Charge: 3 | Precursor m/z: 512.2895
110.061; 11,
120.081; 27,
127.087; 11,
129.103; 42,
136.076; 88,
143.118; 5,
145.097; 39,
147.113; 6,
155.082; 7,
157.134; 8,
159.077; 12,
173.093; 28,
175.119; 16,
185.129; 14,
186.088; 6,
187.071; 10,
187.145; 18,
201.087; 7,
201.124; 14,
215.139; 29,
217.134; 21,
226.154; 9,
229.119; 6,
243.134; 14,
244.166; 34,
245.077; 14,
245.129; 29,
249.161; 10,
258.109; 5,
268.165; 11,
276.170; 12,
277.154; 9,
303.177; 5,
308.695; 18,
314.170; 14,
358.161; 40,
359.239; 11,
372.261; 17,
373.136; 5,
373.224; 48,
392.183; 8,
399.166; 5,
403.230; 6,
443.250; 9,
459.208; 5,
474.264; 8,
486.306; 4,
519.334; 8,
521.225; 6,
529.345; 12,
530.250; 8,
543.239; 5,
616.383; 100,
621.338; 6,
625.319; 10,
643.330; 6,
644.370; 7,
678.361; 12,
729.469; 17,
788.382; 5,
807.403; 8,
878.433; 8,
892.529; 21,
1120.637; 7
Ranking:
* ATLEDIYLPFKPK [0.99]
Error: +1.6 ppm
Explained intensity: 78%
From protein: Small ribosomal subunit protein bS1 (Pden_4458, A1BAH8)
Organism: Paracoccus denitrificans
Order taken from the database: A1-T2, L3-E4
Annotated peaks: 616.383 [y5] | 136.076 [Y immonium] | 373.224 [internal PFK] | 129.103 [y1-H2O] | 358.161 [internal LED] | 145.097 [a2] | 244.166 [y2] | 215.139 [internal TL] | 245.129 [internal PF] | 173.093 [b2] | 120.081 [F immonium] | 892.529 [y7] | 217.134 [internal PF-CO] | 308.695 [y5 2+] | 187.145 [internal TL-CO] | 729.469 [y6] | 372.261 [y3] | 245.077 [internal ED] | 201.124 [internal DI-CO] | 243.134 [internal LE] | 276.170 [internal FK] | 268.165 [b3-H2O] | 625.319 [b6-H2O] | 249.161 [internal IY-CO] | 226.154 [y2-H2O] | 277.154 [internal IY] | 530.250 [b5] | 392.183 [internal DIY] | 519.334 [y4] | 1120.637 [y9] | 155.082 [b2-H2O] | 229.119 [internal DI] | 521.225 [internal EDIY] | 147.113 [y1] | 643.330 [b6] | 788.382 [b7-H2O] | 459.208 [internal TLED] | 486.306 [internal LPFK]
Likely interfering peptide: DAADVAIAEGFAVER, charge 3, m/z 511.92; its peaks: 175.119 [y1] | 187.071 [b2] | 258.109 [b3] | 373.136 [b4] | 403.230 [y3] | 474.264 [y4] | 543.239 [b6] | 621.338 [y5] | 678.361 [y6] | 807.403 [y7] | 878.433 [y8]

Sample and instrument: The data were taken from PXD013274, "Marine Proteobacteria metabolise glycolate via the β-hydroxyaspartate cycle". Source species: Paracoccus denitrificans PD1222. Sample details: strain: PD1222; material: cells; time: mid-exponential phase; extract: SDS lysate, tryptic peptides (SP3). Proteins were cut into peptides with trypsin. Instrument = Q Exactive.